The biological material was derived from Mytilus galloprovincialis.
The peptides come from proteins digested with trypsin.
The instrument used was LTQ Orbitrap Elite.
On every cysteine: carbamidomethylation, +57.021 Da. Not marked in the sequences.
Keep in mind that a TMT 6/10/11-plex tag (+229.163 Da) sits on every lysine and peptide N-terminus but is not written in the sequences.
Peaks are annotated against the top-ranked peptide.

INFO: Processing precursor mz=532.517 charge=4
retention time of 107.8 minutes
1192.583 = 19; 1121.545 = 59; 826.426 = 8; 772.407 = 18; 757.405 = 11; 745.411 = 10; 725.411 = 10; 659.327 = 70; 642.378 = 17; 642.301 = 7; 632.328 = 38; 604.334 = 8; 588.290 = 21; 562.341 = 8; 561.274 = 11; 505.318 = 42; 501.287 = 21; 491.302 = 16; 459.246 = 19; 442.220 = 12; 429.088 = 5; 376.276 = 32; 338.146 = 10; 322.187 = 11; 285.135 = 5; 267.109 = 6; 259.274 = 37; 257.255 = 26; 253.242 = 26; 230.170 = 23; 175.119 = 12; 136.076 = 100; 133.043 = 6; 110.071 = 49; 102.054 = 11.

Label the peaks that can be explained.
175.119: y1 +R | 322.187: y2 +F | 459.246: y3 +H | 588.290: y4 +E | 659.327: y5 +A | 772.407: y6 +I | 1121.545: b7 | 561.274: b7^2+ | 1192.583: b8 +A | 442.220: y3-17 | 642.301: y5-17 | 826.426: b5-17 | 267.109: internal EH | 285.135: internal HF | 338.146: internal AEH | 102.054: E immonium | 110.071: H immonium | 136.076: Y immonium | 230.170: whole tag

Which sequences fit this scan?
RAQEEYDAYIAEHFR (confidence 99%)

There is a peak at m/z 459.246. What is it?
The identity of the m/z 459.246 peak is y3: the last 3 residues (HFR), charge 1+.

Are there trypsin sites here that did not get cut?
1, after R1.